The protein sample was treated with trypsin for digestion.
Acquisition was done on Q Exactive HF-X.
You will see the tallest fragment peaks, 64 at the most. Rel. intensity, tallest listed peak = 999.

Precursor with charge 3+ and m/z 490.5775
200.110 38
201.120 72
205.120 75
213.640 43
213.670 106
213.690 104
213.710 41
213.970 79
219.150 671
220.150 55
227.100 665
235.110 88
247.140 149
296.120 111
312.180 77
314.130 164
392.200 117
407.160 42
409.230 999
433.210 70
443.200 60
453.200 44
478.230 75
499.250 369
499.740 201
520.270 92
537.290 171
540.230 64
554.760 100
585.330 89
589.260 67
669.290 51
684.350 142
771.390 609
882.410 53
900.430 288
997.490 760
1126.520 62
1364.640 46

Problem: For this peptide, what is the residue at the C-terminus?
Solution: R (arginine).

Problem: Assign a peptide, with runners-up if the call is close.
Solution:
  VFPEPESFQPHR (high, 99%)

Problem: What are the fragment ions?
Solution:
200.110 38 n/a
201.120 72 n/a
205.120 75 y3++
213.640 43 n/a
213.670 106 n/a
213.690 104 n/a
213.710 41 n/a
213.970 79 n/a
219.150 671 a2
220.150 55 n/a
227.100 665 n/a
235.110 88 int. SF
247.140 149 b2
296.120 111 n/a
312.180 77 y2
314.130 164 n/a
392.200 117 y3-NH3
407.160 42 n/a
409.230 999 y3
433.210 70 n/a
443.200 60 n/a
453.200 44 int. PEPE
478.230 75 n/a
499.250 369 y8++
499.740 201 n/a
520.270 92 y4-NH3
537.290 171 y4
540.230 64 int. PEPES
554.760 100 y9-H2O++
585.330 89 n/a
589.260 67 int. PESFQ
669.290 51 n/a
684.350 142 y5
771.390 609 y6
882.410 53 y7-H2O
900.430 288 y7
997.490 760 y8
1126.520 62 y9
1364.640 46 n/a

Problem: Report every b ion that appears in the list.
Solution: b2.